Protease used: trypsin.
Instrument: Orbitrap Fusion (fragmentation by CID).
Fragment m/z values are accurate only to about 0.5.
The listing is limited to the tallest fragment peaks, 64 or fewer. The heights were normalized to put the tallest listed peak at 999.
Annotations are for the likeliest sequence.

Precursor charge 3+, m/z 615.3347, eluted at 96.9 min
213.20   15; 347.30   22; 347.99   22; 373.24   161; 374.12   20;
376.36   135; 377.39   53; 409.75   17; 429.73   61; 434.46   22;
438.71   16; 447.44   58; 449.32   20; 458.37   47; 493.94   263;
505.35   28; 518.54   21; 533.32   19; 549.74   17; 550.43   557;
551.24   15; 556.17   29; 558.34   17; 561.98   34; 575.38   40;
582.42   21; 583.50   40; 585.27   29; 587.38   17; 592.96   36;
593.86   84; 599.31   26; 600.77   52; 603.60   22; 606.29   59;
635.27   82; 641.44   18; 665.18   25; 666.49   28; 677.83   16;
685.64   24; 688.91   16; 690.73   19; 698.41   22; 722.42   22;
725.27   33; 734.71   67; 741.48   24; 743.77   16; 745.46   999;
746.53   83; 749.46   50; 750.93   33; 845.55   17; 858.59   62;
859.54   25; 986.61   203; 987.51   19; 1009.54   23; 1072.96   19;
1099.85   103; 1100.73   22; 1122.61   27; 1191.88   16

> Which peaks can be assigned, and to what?
347.30 y3; 434.46 y4; 745.46 y7; 373.24 y7(2+); 1099.85 b9; 550.43 b9(2+); 749.46 b13(2+); 582.42 b4-18; 493.94 y10(2+) or b8(2+); 986.61 y10 or b8; 746.53 y7 iso1; 1100.73 b9 iso1

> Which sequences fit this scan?
(+229.16)-GISLEEGALPDVSATR 0.99

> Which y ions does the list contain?
y3, y4 and y7.